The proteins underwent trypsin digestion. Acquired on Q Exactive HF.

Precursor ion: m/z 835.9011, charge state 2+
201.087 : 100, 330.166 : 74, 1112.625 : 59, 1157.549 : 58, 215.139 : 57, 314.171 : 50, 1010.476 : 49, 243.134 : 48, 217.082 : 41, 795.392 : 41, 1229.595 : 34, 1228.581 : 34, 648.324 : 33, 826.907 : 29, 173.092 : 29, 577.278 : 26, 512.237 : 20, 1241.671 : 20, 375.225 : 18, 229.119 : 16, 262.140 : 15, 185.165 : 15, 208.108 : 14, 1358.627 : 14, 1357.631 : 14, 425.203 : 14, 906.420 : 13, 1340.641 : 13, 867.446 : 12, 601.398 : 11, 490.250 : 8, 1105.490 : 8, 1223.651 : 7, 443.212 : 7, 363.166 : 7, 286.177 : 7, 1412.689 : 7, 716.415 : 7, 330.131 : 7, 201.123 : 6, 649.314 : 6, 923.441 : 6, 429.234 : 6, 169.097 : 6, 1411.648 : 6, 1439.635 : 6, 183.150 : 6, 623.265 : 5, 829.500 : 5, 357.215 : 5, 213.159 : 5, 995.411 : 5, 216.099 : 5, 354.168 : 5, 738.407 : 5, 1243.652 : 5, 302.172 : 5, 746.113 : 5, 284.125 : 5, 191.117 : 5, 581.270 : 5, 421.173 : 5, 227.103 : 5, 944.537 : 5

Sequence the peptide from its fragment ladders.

A precursor at m/z 835.9011 with charge 2+ means a neutral mass of 1669.788 Da.

y series from the C-terminal end, starting value H2O + H+ (19.018):
y2 262.140: +243.122 = maybe D + K, or R + S; order not shown
y3 375.225: +113.085 = L/I
y4 490.250: +115.025 = D
y5 577.278: +87.028 = S
y6 648.324: +71.046 = A
y7 795.392: +147.068 = F
y8 923.441: +128.049 = Q
y9 1010.476: +87.035 = S
y10 1157.549: +147.073 = F
y11 1228.581: +71.032 = A
y12 1357.631: +129.050 = E
Gap from the last y ion to MH+: 313.16 = a gap (residues unknown)

b-ion series, N-terminus onward, starting at 1.007 (a proton):
b2 201.087: +200.080 = maybe A + E; order not shown
b3 314.171: +113.084 = L/I
b4 443.212: +129.041 = E

These steps get as far as (200.080 Da)LEAFSQFASDL(243.122 Da), leaving the gaps open. L is written for L/I.

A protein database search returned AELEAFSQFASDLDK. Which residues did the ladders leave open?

AE weighs 200.080, for the gap of 200.080.
DK weighs 243.122, for the gap of 243.122.
Its calculated mass is 1669.784 Da, and the precursor gives 1669.788.

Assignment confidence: 0.99
Peaks accounted for: y2 = 262.140; y3 = 375.225; y4 = 490.250; y5 = 577.278; y6 = 648.324; y7 = 795.392; y8 = 923.441; y9 = 1010.476; y10 = 1157.549; y11 = 1228.581; y12 = 1357.631; b2 = 201.087; b3 = 314.171; b4 = 443.212; y3-H2O = 357.215; y8-NH3 = 906.420; b4-H2O = 425.203; a2 = 173.092; a3 = 286.177; parent-H2O++ = 826.907; internal DL-CO = 201.123; internal EL-CO = 215.139; internal SQ = 216.099; internal DL = 229.119; internal EL = 243.134; internal FSQ = 363.166; internal FASD = 421.173; y11 isotope = 1229.595; y12 isotope = 1358.627